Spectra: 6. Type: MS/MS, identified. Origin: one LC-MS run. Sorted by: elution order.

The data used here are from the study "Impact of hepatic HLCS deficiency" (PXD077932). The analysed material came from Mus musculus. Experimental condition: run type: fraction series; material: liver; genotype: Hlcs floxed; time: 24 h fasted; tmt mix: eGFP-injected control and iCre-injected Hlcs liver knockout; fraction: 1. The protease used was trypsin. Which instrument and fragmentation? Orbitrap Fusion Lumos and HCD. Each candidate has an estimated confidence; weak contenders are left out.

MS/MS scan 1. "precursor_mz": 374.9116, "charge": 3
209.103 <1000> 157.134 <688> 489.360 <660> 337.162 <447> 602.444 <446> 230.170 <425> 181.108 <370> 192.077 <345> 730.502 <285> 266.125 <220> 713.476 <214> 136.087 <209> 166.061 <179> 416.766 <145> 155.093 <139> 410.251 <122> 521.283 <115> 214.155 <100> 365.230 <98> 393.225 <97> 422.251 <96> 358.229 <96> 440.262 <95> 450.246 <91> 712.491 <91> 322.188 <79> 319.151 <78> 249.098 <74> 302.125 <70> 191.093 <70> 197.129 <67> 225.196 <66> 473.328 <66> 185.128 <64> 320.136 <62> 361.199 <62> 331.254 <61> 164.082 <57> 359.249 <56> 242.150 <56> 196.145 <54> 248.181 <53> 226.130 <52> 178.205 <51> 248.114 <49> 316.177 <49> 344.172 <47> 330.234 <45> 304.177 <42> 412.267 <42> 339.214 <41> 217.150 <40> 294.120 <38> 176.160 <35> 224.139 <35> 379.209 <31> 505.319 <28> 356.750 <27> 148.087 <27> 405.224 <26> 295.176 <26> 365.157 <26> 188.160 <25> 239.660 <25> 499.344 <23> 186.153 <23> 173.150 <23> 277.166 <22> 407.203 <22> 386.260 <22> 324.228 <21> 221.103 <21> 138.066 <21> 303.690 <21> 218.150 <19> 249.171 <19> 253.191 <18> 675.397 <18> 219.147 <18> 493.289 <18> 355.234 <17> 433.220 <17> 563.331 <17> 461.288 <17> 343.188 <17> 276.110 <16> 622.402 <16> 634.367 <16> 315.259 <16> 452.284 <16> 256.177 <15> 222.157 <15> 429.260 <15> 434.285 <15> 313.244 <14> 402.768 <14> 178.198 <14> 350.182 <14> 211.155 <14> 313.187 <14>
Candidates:
* AIAHQLIK[TMT6plex]	very high
PTMs: a TMT 6/10/11-plex tag on K8; Formula: C49[13C]4H92N13[15N]O12; Error: +0.5 ppm; Residues whose order the peaks leave open: A1-I2, I7-K8
Assignments: 157.13 a2 | 489.36 y2 | 337.16 internal-AHQ | 602.44 y3 | 230.17 whole tag | 730.50 y4 | 713.48 y4-NH3 | 521.28 b5 | 365.23 a4 | 393.23 b4 | 450.25 internal-IAHQ | 712.49 y4-H2O | 322.19 internal-IAH | 185.13 b2 | 359.25 y1-NH3 | 379.21 internal-HQL | 493.29 a5 | 355.23 internal-QLI | 461.29 y6-NH3++ | 634.37 b6 | 434.29 y5++

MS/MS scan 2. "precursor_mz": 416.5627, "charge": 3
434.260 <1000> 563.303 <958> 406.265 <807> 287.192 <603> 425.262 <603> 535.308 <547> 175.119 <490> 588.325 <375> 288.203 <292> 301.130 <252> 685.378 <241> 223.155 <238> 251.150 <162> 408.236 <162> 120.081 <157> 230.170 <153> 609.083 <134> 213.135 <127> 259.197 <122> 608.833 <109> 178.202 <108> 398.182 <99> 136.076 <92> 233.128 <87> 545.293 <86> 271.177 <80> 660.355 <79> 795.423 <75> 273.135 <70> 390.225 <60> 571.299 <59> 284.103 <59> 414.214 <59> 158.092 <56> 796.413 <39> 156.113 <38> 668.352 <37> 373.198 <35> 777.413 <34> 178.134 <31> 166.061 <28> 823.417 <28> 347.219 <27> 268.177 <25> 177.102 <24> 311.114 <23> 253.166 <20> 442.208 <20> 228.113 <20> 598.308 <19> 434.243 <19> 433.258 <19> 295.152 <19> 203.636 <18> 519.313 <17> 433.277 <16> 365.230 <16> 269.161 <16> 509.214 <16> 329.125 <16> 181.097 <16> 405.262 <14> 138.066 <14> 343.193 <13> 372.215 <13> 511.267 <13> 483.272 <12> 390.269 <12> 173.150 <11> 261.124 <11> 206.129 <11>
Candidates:
* [TMT6plex]-GFEPYHIR	very high
PTMs: a TMT 6/10/11-plex tag on the N-terminus; Formula: C56[13C]4H87N14[15N]O14; Error: +0.1 ppm; Residues whose order the peaks leave open: none
Assignments: 434.26 b2 | 563.30 b3 | 406.27 a2 | 287.19 b1 | 425.26 y3 | 535.31 a3 | 175.12 y1 | 588.33 y4 | 288.20 y2 | 301.13 internal-YH | 685.38 y5 | 223.16 internal-HI-CO | 251.15 internal-HI | 408.24 y3-NH3 | 120.08 imm. F | 230.17 whole tag | 213.14 y3++ | 259.20 a1 | 398.18 internal-PYH | 136.08 imm. Y | 233.13 internal-PY-CO | 545.29 b3-H2O | 271.18 y2-NH3 | 660.36 b4 | 795.42 a5 | 273.14 internal-YH-CO | 571.30 y4-NH3 | 414.21 internal-YHI | 158.09 y1-NH3 | 796.41 y6-H2O | 668.35 y5-NH3 | 823.42 b5 | 343.19 y5++ | 511.27 internal-PYHI | 261.12 internal-PY

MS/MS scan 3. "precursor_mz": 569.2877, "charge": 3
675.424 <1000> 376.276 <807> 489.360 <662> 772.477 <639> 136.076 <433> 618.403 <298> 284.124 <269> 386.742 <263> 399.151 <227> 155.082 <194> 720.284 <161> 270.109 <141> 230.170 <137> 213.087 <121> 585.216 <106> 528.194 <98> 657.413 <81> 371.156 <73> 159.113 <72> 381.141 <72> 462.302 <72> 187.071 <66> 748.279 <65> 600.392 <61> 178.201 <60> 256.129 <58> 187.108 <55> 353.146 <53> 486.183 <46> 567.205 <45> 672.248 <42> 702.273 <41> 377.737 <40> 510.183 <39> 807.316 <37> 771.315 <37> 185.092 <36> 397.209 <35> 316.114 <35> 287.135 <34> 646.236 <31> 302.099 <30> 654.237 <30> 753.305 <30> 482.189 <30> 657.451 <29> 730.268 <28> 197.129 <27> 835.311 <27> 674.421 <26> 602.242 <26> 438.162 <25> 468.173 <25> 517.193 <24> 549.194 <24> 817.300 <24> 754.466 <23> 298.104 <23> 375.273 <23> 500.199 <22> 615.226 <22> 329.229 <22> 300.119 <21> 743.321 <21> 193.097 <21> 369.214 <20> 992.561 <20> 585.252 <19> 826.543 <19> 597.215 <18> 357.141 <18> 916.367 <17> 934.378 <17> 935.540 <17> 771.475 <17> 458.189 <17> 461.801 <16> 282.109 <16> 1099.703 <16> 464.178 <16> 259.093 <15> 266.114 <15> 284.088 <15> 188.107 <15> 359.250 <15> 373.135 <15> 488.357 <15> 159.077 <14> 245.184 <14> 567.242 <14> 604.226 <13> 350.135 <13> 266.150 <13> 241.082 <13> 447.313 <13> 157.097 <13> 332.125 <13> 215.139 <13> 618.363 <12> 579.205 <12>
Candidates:
* VSPDGEEGYPGELK[TMT6plex]	very high
PTMs: a TMT 6/10/11-plex tag on K14; Formula: C72[13C]4H117N16[15N]O27; Error: +0.2 ppm; Residues whose order the peaks leave open: V1-S2, P3-E6
Assignments: 675.42 y4 | 376.28 y1 | 489.36 y2 | 772.48 y5 | 136.08 imm. Y | 618.40 y3 | 284.12 internal-PGE | 386.74 y5++ | 399.15 internal-PDGE | 155.08 internal-PG | 270.11 internal-PDG | 230.17 whole tag | 213.09 internal-PD | 585.22 internal-PDGEEG | 528.19 internal-PDGEE | 657.41 y4-H2O | 159.11 a2 | 187.07 internal-GE | 600.39 y3-H2O | 187.11 b2 | 377.74 y5-H2O++ | 771.32 b8 | 185.09 internal-SP | 397.21 internal-PGEL | 316.11 internal-GEE | 302.10 internal-DGE | 753.31 b8-H2O | 754.47 y5-H2O | 298.10 internal-GEE-H2O | 300.12 internal-SPD | 743.32 a8 | 992.56 y7 | 585.25 b6 | 357.14 internal-SPDG | 916.37 b9-H2O | 934.38 b9 | 935.54 y6 | 282.11 internal-SPD-H2O | 259.09 internal-EE | 266.11 internal-PGE-H2O | 284.09 internal-DGE-H2O | 359.25 y1-NH3 | 373.14 internal-GEEG | 159.08 internal-GE-CO | 245.18 y2++ | 567.24 b6-H2O | 350.14 internal-EGY | 266.15 b3-H2O | 241.08 internal-EE-H2O | 157.10 internal-SP-CO | 332.13 internal-EGY-H2O

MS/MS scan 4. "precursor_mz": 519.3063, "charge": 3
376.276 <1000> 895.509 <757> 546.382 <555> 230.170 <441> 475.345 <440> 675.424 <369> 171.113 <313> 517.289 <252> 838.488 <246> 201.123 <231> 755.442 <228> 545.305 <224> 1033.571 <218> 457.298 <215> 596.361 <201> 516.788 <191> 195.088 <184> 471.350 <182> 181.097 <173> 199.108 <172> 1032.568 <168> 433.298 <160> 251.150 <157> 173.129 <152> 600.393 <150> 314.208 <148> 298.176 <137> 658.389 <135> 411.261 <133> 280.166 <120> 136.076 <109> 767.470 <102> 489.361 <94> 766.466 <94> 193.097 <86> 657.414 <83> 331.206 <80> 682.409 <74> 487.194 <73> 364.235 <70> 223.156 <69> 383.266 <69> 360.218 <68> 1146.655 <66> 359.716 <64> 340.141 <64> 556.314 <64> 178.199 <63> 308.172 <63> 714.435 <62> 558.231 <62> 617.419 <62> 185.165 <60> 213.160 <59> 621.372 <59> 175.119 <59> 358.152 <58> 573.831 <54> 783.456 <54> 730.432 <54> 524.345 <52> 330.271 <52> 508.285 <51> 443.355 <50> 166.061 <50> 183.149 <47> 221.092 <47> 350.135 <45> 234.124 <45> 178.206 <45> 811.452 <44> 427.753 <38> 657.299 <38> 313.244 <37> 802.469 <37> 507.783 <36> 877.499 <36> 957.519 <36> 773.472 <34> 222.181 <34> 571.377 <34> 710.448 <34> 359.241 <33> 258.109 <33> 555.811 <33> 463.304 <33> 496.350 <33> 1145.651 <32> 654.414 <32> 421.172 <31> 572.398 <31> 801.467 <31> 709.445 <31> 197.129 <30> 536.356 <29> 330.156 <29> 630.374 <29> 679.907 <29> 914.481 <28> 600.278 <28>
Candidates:
* K[TMT6plex]LENSPLGEALR	high
PTMs: a TMT 6/10/11-plex tag on K1; Formula: C65[13C]4H119N18[15N]O21; Error: +2.5 ppm; Residues whose order the peaks leave open: K1-L2, G8-E9, A10-L11
Assignments: 230.17 whole tag | 755.44 y7 | 545.31 y5 | 471.35 b2 | 600.39 b3 | 658.39 y6 | 714.44 b4 | 175.12 y1 | 783.46 b5-H2O | 330.27 a1 | 443.36 a2 | 773.47 a5 | 359.24 y3 | 572.40 a3 | 801.47 b5

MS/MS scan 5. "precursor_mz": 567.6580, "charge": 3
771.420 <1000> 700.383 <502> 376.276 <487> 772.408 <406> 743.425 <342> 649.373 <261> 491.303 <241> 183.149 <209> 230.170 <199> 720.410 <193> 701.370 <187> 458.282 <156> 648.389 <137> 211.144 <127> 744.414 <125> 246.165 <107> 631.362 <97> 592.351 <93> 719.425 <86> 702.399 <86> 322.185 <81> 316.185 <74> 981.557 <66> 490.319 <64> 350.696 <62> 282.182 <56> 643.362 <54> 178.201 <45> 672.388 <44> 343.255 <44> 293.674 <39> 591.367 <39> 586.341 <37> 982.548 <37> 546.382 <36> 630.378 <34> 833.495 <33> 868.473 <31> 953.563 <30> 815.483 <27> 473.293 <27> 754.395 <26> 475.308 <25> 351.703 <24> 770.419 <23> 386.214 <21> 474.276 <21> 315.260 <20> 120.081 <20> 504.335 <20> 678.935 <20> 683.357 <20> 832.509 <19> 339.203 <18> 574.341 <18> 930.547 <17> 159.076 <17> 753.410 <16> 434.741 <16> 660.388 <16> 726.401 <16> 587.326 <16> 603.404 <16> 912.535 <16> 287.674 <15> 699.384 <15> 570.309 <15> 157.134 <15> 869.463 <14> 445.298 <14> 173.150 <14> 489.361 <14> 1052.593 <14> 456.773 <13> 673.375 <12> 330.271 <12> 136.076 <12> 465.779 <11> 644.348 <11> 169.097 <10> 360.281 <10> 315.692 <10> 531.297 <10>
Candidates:
* [TMT6plex]-LDQGGAPLAGTN[Deamidated]K[TMT6plex]	very high
PTMs: a TMT 6/10/11-plex tag on the N-terminus, deamidation on N12 and a TMT 6/10/11-plex tag on K13; Formula: C68[13C]8H127N17[15N]2O24; Error: +0.7 ppm; Residues whose order the peaks leave open: none
Assignments: 771.42 b6 | 700.38 b5 | 376.28 y1 | 743.43 a6 | 649.37 y4 | 491.30 y2 | 183.15 internal-PL-CO | 230.17 whole tag | 720.41 y5 | 458.28 b2 | 211.14 internal-PL | 631.36 y4-H2O | 592.35 y3 | 702.40 y5-H2O | 316.19 y4-H2O++ | 981.56 b8 | 282.18 internal-APL | 643.36 b4 | 672.39 a5 | 343.26 b1 | 586.34 b3 | 833.50 y6 | 868.47 b7 | 953.56 a8 | 815.48 y6-H2O | 473.29 y2-H2O | 754.40 b6-NH3 | 351.70 y5-H2O++ | 474.28 y2-NH3 | 315.26 a1 | 683.36 b5-NH3 | 339.20 internal-GAPL | 574.34 y3-H2O | 930.55 y7 | 159.08 internal-GT | 753.41 b6-H2O | 912.54 y7-H2O | 287.67 y3-H2O++ | 1052.59 b9 | 456.77 y7-H2O++ | 465.78 y7++ | 169.10 internal-AP

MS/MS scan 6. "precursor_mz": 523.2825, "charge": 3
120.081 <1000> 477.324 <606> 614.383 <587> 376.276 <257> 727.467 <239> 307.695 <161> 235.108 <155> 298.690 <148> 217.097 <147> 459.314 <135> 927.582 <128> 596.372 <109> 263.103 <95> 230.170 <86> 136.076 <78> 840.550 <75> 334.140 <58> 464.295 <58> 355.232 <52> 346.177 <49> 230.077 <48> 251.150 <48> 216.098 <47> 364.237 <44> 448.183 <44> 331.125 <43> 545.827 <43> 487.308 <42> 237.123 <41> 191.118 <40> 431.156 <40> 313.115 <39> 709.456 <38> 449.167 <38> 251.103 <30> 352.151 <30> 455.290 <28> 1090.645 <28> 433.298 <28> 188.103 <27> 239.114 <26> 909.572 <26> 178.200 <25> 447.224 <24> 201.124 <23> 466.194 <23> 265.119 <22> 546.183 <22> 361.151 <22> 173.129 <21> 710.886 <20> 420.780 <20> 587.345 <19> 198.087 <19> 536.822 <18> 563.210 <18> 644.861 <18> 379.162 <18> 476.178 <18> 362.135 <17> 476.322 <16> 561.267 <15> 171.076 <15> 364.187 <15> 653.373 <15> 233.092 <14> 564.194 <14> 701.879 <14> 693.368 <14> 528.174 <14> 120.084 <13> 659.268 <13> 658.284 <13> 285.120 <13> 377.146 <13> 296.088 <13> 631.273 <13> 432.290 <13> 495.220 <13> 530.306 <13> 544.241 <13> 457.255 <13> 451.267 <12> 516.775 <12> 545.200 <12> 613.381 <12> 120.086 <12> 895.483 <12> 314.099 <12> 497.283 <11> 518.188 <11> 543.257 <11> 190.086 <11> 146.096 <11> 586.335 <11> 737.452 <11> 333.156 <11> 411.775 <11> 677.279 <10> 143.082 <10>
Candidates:
* FDNTYSLLHTK[TMT6plex]	very high
PTMs: a TMT 6/10/11-plex tag on K11; Formula: C69[13C]4H111N16[15N]O21; Error: +0.7 ppm; Residues whose order the peaks leave open: none
Assignments: 120.08 imm. F | 477.32 y2 | 614.38 y3 | 376.28 y1 | 727.47 y4 | 307.70 y3++ | 235.11 a2 | 298.69 y3-H2O++ | 459.31 y2-H2O | 927.58 y6 | 596.37 y3-H2O | 263.10 b2 | 230.17 whole tag | 136.08 imm. Y | 840.55 y5 | 334.14 internal-TYS-H2O | 464.30 y6++ | 355.23 y4-H2O++ | 346.18 internal-YSL-H2O | 230.08 internal-DN | 251.15 internal-LH | 216.10 internal-NT | 364.24 y4++ | 331.13 internal-DNT | 545.83 y7++ | 237.12 internal-TY-CO | 313.12 internal-DNT-H2O | 709.46 y4-H2O | 251.10 internal-YS | 352.15 internal-TYS | 455.29 y6-H2O++ | 1090.65 y7 | 188.10 internal-NT-CO | 239.11 internal-HT | 909.57 y6-H2O | 201.12 internal-SL | 466.19 internal-NTYS | 265.12 internal-TY | 361.15 internal-NTY-H2O | 173.13 internal-SL-CO | 710.89 y10++ | 420.78 y5++ | 587.35 y8-H2O++ | 198.09 internal-NT-H2O | 536.82 y7-H2O++ | 644.86 y9-NH3++ | 379.16 internal-NTY | 364.19 internal-YSL | 653.37 y9++ | 233.09 internal-YS-H2O | 701.88 y10-H2O++ | 377.15 b3 | 451.27 internal-SLLH | 411.78 y5-H2O++